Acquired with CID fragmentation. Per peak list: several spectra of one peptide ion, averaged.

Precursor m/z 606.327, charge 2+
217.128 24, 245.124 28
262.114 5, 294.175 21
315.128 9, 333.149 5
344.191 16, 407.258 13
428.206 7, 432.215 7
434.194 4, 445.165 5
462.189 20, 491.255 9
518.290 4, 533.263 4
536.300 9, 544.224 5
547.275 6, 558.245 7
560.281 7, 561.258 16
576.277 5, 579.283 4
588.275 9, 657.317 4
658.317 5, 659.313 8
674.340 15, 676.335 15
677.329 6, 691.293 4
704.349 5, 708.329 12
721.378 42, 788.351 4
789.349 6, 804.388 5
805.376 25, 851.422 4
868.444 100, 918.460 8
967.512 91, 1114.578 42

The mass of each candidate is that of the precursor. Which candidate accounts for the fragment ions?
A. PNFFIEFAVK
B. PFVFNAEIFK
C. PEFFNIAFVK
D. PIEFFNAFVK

Chosen: B (PFVFNAEIFK). Matched ions (b and y): 1 for A, 13 for B, 1 for C and 1 for D.

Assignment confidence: 0.99
Peak labels:
a2+: 217.128
b2+: 245.124
internal FN: 262.114
y2+: 294.175
internal NAE: 315.128
internal FNA: 333.149
b3+: 344.191
y3+: 407.258
internal NAEI: 428.206
internal VFNA: 432.215
internal FNAE: 462.189
b4+: 491.255
y4-H2O+: 518.290
y4+: 536.300
b5-NH3+: 588.275
b6-H2O+: 658.317
b6-NH3+: 659.313
b6+: 676.335
b6+ 13C: 677.329
y6-NH3+: 704.349
y6+: 721.378
b7-NH3+: 788.351
b7+: 805.376
y7-NH3+: 851.422
y7+: 868.444
b8+: 918.460
y8+: 967.512
y9+: 1114.578